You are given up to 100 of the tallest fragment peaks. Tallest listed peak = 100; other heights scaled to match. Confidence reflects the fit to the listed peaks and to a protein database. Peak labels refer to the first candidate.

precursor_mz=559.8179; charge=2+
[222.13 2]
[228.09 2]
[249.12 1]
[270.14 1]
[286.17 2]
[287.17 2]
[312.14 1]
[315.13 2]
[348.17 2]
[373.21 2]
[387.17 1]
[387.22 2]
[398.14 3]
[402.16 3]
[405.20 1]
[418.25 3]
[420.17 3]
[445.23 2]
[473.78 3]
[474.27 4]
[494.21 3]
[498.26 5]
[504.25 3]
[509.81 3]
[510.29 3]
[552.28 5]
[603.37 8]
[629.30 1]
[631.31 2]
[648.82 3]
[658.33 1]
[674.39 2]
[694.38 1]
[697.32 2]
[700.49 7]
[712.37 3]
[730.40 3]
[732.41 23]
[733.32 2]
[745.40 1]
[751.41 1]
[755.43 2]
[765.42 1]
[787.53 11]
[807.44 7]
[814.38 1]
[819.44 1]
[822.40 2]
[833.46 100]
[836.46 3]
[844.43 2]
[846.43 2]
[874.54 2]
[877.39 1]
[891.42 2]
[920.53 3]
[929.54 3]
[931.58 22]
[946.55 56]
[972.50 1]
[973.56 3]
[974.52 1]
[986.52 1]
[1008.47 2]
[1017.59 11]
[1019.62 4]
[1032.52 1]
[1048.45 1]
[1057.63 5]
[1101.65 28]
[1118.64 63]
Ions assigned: y_4 at 603.37; y_5 +E at 732.41; y_6 +T at 833.46; y_7 +I at 946.55; y_7++ at 473.78; y_8 +A at 1017.59; b_3 +TAI at 286.17; b_4 +T at 387.22; b_6 +EK[+86.0368] at 730.40; b_5-H2O at 498.26; TEK[+86.0368] internal at 445.23
Likeliest peptide: TAITEK[+86.0368]LEK 75% or TAITEKLEK[+86.0368] 15%
From protein: Utrophin (Utrn, E9Q6R7); Protein's organism: Mus musculus

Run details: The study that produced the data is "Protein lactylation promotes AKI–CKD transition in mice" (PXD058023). The analysed material came from Mus musculus. The sample was digested using trypsin. Measured on timsTOF Pro. Processing: isotope clusters collapsed and converted to charge 1; other peaks left as measured.